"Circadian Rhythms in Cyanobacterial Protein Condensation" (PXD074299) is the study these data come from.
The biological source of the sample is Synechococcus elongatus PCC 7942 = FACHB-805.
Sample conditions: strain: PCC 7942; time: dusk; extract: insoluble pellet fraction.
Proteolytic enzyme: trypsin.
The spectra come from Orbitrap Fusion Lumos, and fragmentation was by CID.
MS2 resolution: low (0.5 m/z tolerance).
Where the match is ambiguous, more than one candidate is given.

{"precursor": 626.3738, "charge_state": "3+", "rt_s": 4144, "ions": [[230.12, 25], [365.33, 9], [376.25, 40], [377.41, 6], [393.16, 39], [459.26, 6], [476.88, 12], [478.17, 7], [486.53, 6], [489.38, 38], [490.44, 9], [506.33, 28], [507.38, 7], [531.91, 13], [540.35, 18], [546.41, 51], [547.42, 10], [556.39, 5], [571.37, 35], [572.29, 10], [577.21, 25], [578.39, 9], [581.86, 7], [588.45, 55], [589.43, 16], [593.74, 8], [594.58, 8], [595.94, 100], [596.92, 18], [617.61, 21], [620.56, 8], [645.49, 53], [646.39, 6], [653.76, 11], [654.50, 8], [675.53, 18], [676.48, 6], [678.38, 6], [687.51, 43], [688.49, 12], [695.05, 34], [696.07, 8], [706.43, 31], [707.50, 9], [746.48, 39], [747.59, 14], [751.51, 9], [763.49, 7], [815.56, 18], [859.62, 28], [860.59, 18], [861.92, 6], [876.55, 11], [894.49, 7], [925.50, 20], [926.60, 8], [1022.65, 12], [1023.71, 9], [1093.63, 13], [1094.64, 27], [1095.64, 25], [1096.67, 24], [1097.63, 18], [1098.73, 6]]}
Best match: [+229.1629]-DLLPPC[+57.0215]HQVVLK[+229.1629] (confidence 99%)
PTMs: a TMT 6/10/11-plex tag on the N-terminus, carbamidomethylation on C6 and a TMT 6/10/11-plex tag on K12
Elemental formula: C80[13C]8H147N19[15N]2O21S
Calculated mass: 1876.1010 Da
Precursor mass error: -0.8 ppm
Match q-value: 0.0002
Organism: Synechococcus elongatus
Neutral mass: 1876.100 Da
Stretches of unproven order: D1-L3, P4-C6
Fragment matches:
376.25	y_1
377.41	y_1+i
476.88	y_6²⁺
489.38	y_2
490.44	y_2+i
531.91	b_7²⁺
571.37	b_3
572.29	b_3+i
588.45	y_3
589.43	y_3+i
595.94	b_8²⁺
620.56	parent-H2O³⁺
645.49	b_9²⁺
653.76	y_9²⁺
687.51	y_4
688.49	y_4+i
695.05	b_10²⁺
751.51	b_11²⁺
815.56	y_5
925.50	b_6
926.60	b_6+i